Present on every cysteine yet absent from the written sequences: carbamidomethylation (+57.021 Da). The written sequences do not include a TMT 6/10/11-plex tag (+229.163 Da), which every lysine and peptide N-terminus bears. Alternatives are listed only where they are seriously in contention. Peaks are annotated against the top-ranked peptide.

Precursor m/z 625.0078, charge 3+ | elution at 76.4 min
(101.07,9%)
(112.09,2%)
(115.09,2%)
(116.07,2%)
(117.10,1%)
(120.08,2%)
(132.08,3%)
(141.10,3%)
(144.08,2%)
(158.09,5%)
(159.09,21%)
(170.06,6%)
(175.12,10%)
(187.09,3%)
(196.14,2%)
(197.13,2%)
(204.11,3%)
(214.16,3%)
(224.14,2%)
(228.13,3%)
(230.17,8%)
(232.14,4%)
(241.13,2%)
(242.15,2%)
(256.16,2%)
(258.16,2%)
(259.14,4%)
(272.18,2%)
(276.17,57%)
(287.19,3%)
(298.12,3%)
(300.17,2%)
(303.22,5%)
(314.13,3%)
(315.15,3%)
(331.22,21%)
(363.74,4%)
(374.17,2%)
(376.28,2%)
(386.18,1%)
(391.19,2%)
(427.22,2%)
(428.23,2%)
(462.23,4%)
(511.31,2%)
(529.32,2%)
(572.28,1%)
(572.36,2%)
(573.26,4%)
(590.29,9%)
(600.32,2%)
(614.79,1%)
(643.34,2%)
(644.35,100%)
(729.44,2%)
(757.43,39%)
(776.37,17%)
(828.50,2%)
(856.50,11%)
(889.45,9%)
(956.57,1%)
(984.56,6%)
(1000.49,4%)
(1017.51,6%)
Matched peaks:
  175.12 y1+ +R
  276.17 y2+ +T
  391.19 y3+ +D
  462.23 y4+ +A
  590.29 y5+ +Q
  776.37 y6+ +W
  889.45 y7+ +L
  1017.51 y8+ +Q
  331.22 b1+ +T
  529.32 b3+ +PT
  644.35 b4+ +D
  757.43 b5+ +L
  856.50 b6+ +V
  984.56 b7+ +Q
  158.09 y1-NH3+
  258.16 y2-H2O+
  259.14 y2-NH3+
  374.17 y3-NH3+
  572.28 y5-H2O+
  573.26 y5-NH3+
  1000.49 y8-NH3+
  511.31 b3-H2O+
  303.22 a1+
  729.44 a5+
  828.50 a6+
  956.57 a7+
  214.16 int QL-CO
  228.13 int VQ
  242.15 int QL
  272.18 int LW-CO
  300.17 int LW
  314.13 int PTD
  315.15 int WQ
  386.18 int WQA
  427.22 int PTDL
  428.23 int QLW
  101.07 imm. Q
  112.09 imm. R-NH3
  159.09 imm. W
  230.17 whole tag
Sequence: TPTDLVQLWQADTR, very high
Molecular formula: C80[13C]4H134N21[15N]O26; Explained intensity: 87%; Protein: Ankyrin repeat domain-containing protein 2 (Ankrd2, Q9WV06); Neutral mass: 1872.002 Da; Order not shown by the fragments: P2-T3

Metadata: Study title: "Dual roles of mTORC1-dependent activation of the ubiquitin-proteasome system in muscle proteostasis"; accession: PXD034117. The sample was obtained from Mus musculus. Conditions of this sample: material: skeletal muscle. The proteins underwent trypsin digestion. Mass spectrometer used: Q Exactive HF.